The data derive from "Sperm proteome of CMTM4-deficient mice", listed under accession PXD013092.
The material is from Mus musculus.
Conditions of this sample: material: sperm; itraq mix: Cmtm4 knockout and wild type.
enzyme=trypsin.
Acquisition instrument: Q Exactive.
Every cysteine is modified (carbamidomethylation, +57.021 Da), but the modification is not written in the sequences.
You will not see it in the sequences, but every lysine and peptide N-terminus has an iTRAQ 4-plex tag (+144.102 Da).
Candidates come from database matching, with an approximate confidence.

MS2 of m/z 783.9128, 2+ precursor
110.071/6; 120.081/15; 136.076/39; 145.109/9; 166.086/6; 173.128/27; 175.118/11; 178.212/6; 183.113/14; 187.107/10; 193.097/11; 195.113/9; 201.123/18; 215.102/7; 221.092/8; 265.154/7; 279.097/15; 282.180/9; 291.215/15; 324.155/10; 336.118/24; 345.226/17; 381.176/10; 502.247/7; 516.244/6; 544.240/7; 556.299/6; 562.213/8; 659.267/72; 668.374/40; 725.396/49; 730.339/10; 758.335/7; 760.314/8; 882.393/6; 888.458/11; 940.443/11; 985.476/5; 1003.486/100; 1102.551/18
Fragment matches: 120.081 [immonium F], 136.076 [immonium Y], 145.109 [tag ion], 166.086 [y(1)], 173.128 [internal VT-CO], 183.113 [internal VT-H2O], 187.107 [internal DV-CO], 193.097 [internal GY-CO], 195.113 [internal PP], 201.123 [internal VT], 215.102 [internal DV], 221.092 [internal GY], 265.154 [y(2)], 279.097 [internal YD], 324.155 [internal PPE], 336.118 [internal GYD], 345.226 [b(2)], 381.176 [internal PPEG], 544.240 [internal PPEGY], 562.213 [internal PEGYD], 659.267 [internal PPEGYD], 668.374 [b(5)], 725.396 [b(6)], 888.458 [b(7)], 985.476 [b(8)-H2O], 1003.486 [b(8)], 1102.551 [b(9)]
Candidate peptides: {"VTPPEGYDVVTVF": "very strong, 99%"}
Elemental formula: C71[13C]3H111N14[15N]O22
Monoisotopic mass: 1565.8099 Da
Matched intensity: 84%
Cleavages seen: 8 of 12
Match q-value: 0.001
Source protein: PDZ and LIM domain protein 1 (Pdlim1, O70400)
Protein positions: 313-325
Protein's organism: Mus musculus
Measured neutral mass: 1565.811 Da
Stretches of unproven order: V1-T2, P3-E5, V10-T11